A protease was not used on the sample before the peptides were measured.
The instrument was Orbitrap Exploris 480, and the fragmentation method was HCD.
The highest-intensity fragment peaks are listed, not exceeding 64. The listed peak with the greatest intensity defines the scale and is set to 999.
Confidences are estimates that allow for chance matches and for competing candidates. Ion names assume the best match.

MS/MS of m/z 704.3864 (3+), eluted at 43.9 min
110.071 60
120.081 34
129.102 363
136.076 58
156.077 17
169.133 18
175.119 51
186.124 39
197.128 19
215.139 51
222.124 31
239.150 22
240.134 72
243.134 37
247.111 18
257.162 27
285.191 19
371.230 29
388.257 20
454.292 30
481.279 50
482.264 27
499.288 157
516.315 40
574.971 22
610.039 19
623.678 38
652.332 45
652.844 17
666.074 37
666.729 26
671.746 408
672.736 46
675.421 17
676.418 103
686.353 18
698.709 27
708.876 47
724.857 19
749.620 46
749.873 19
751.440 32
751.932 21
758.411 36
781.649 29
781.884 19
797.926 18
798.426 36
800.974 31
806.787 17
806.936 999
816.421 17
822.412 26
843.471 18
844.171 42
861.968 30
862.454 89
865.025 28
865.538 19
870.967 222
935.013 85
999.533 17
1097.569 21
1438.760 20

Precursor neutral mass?
2110.137 Da, which is the difference m/z − 1.00728 multiplied by 3.

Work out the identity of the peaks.
y1 +R (175.119) | y4 +LVE (516.315) | y11^2 (652.332) | y12^2 +L (708.876) | y13^2 +V (758.411) | y14^2 +P (806.936) | y15^2 +Q (870.967) | y16^2 +K (935.013) | y16^3 (623.678) | y17^2 +E (999.533) | b2 +LE (243.134) | b3 +K (371.230) | b4 +Q (499.288) | b14^2 (798.426) | y14-H2O^2 (797.926) | y15-H2O^2 (861.968) | y15-NH3^2 (862.454) | b4-H2O (481.279) | b4-NH3 (482.264) | a2 (215.139) | parent-NH3^3 (698.709) | internal PV-CO (169.133) | internal PV (197.128) | internal KQ (257.162)

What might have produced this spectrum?
LEKQPVLSQTEARDLVER, 0.99